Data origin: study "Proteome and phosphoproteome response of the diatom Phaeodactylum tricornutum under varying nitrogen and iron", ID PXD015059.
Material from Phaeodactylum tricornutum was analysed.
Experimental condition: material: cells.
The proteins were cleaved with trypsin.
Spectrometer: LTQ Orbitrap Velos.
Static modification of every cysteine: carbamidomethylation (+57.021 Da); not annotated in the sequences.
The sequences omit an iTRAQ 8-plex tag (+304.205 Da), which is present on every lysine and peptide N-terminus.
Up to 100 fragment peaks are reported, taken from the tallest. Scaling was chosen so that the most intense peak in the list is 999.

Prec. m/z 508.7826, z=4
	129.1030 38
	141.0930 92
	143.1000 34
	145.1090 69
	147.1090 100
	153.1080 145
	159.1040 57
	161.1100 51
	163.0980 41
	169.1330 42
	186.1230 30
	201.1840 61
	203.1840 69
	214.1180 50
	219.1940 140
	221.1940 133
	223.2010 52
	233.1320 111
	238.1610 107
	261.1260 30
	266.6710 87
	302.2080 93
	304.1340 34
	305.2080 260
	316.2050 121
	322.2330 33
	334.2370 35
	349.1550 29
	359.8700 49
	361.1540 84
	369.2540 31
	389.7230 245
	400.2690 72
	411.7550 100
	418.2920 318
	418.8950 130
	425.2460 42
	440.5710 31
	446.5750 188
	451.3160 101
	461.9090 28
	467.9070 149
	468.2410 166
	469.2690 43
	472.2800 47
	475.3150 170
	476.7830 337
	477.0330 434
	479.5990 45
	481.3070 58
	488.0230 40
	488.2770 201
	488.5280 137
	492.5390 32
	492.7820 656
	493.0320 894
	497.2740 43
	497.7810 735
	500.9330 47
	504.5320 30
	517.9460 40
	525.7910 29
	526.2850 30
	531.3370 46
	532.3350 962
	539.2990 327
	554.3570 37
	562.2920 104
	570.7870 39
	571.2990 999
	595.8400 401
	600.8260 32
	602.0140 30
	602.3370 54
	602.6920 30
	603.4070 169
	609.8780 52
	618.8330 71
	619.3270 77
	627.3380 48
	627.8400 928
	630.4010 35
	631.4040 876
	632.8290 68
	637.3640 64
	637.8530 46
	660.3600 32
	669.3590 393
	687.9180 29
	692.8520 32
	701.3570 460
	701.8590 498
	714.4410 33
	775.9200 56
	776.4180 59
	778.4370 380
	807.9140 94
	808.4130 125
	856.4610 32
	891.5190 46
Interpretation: IGGVM[Oxidation]IM[Oxidation]GDRGTGK
Reliability: 0.99
Other contenders: none
Chemical formula: C71[13C]14H150N24[15N]2O26S2 | Monoisotopic mass: 2031.1066 Da | Share of listed intensity explained: 69% | Bonds covered: 10 of 13 | Protein match: Mg-protoporphyrin IX chelatase (chlI, A0A6B9XTZ5) | Position in protein: 38-51 | Protein's organism: Phaeodactylum tricornutum | Measured neutral mass: 2031.101 Da
Marked peaks: y1 (451.3160); y5(2+) (411.7550); y6(2+) (469.2690); y7(2+) (497.7810); y8(2+) (571.2990); y9(2+) (627.8400); y9(3+) (418.8950); y10(2+) (701.3570); y10(3+) (467.9070); y11(3+) (500.9330); y13(2+) (807.9140); b1 (418.2920); b2 (475.3150); b3 (532.3350); b4 (631.4040); b5 (778.4370); b6 (891.5190); y8-CH4SO(2+) (539.2990); y8-H2O(2+) (562.2920); y9-CH4SO(2+) (595.8400); y9-H2O(2+) (618.8330); y9-NH3(2+) (619.3270); y10-CH4SO(2+) (669.3590); y10-NH3(2+) (692.8520); b5-CH4SO (714.4410); a4 (603.4070); prec-CH4SO(4+) (492.7820); prec-NH3(4+) (504.5320); internal GGV (214.1180); internal M[Oxidation]I-CO (233.1320); internal M[Oxidation]I (261.1260); internal GGVM[Oxidation] (361.1540); y10(3+) isotope (468.2410); prec-CH4SO(4+) isotope (493.0320); y10(2+) isotope (701.8590); y13(2+) isotope (808.4130)